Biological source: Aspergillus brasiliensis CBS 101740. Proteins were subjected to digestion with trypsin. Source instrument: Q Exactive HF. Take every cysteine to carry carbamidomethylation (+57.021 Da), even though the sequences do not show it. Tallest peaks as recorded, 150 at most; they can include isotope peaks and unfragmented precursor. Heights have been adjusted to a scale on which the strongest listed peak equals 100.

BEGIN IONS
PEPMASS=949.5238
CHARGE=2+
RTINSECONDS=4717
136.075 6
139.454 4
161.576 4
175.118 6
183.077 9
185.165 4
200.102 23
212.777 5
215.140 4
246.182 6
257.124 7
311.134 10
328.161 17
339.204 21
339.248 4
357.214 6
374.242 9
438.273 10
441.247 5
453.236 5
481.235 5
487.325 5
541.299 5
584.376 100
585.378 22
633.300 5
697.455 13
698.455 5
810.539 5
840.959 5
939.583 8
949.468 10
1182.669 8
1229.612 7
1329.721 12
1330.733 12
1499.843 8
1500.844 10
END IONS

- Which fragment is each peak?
  - y(5), 584.376
- b(2), 200.102
- y(5) isotope, 585.378
- int PLQ, 339.204
- b(3), 328.161
- y(6), 697.455
- y(11) isotope, 1330.733
- y(11), 1329.721
- b(3)-NH3, 311.134
- y(13) isotope, 1500.844
- int PLQV, 438.273
- y(3), 374.242
- b(2)-NH3, 183.077
- y(8), 939.583
- y(10), 1182.669
- y(13), 1499.843
- int QQ, 257.124
- y(3)-NH3, 357.214
- y(2), 246.182
- y(7), 810.539
- y(15)-H2O++, 840.959
- y(4), 487.325
- y(6) isotope, 698.455

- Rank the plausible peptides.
  AQQAGLFNEEIIPLQVK [high]